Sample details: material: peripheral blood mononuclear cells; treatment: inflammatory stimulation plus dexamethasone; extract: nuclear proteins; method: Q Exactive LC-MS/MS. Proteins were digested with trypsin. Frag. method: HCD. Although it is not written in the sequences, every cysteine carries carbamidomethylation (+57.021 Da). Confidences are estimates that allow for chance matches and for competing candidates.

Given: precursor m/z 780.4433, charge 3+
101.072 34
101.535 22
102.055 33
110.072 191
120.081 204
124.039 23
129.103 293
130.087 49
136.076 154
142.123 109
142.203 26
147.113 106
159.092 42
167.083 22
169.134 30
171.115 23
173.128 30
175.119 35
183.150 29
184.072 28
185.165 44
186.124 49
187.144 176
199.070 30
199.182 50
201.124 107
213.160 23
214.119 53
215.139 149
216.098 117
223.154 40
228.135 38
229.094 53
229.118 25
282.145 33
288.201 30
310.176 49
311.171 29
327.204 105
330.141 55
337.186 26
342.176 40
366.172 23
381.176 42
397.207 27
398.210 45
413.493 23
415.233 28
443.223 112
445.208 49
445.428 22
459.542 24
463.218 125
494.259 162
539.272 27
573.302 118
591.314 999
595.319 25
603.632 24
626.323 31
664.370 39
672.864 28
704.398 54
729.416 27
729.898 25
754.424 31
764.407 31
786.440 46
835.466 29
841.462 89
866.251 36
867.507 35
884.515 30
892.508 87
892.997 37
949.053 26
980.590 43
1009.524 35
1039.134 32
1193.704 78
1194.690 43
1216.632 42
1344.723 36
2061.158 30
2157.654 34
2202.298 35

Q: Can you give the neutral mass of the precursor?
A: Neutral mass = 3 × (m/z − 1.00728) = 2338.308 Da.

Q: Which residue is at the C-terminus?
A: K, that is, lysine.

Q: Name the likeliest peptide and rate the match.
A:
- ITNNINVLIKDLFHIPPSYK (0.99)

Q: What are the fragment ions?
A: 110.072 [Imm-H], 120.081 [Imm-F], 129.103 [y1-H2O], 130.087 [y1-NH3], 136.076 [Imm-Y], 147.113 [y1], 185.165 [int(VL-CO)], 186.124 [int(NV-CO)], 187.144 [a2], 201.124 [int(DL-CO)], 213.160 [int(VL)], 214.119 [int(NV)], 215.139 [b2], 216.098 [int(TN)], 228.135 [int(NI)], 229.094 [int(NN)], 229.118 [int(DL)], 282.145 [int(PPS)], 310.176 [y2], 311.171 [b3-H2O], 327.204 [int(INV)], 330.141 [int(TNN)], 342.176 [int(NNI)], 397.207 [y3], 443.223 [b4], 445.208 [int(PPSY)], 494.259 [y4], 573.302 [y5-H2O], 591.314 [y5], 672.864 [y11++], 704.398 [y6], 729.416 [y12++], 841.462 [y7], 892.508 [y15++], 949.053 [y16++], 1216.632 [y10], 1344.723 [y11]

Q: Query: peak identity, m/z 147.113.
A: m/z 147.113 represents y1, namely the last residue (K), charge 1+.

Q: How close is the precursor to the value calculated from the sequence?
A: Against the calculated m/z of 780.4422, the error is +1.4 ppm.